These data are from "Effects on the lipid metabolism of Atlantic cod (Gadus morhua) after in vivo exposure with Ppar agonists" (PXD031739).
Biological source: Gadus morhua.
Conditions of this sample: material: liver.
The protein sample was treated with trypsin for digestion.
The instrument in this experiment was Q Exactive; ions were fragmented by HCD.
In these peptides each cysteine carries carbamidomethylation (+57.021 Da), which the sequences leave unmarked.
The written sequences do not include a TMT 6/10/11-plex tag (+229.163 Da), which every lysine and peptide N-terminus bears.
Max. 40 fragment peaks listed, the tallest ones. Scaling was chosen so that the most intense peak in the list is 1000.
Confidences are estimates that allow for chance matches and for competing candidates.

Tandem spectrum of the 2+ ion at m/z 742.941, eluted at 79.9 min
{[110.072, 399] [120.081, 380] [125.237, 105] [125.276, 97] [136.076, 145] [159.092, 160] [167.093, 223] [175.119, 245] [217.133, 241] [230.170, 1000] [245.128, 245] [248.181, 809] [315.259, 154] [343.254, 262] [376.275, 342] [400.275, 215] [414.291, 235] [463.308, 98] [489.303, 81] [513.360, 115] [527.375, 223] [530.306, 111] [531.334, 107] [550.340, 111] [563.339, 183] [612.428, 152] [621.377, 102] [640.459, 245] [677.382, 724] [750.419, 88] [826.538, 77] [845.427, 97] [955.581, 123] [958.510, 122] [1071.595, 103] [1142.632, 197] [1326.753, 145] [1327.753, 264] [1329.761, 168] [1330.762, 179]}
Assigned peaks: 175.119 -> y1 +R, 530.306 -> y4 +QVQ, 845.427 -> y6 +WE, 958.510 -> y7 +L, 1071.595 -> y8 +L, 1142.632 -> y9 +A, 343.254 -> b1 +L, 414.291 -> b2 +A, 527.375 -> b3 +L, 640.459 -> b4 +L, 826.538 -> b5 +W, 955.581 -> b6 +E, 315.259 -> a1, 159.092 -> Imm-W, 230.170 -> intact tag
Proposed peptides:
#1 LALLWEQVQR, probability 0.99
PTMs: only the fixed ones
Elemental formula: C66[13C]4H114N17[15N]O17
Backbone bonds with an ion: 7 of 9
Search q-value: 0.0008
Taxon: Gadus morhua
Precursor neutral mass: 1483.867 Da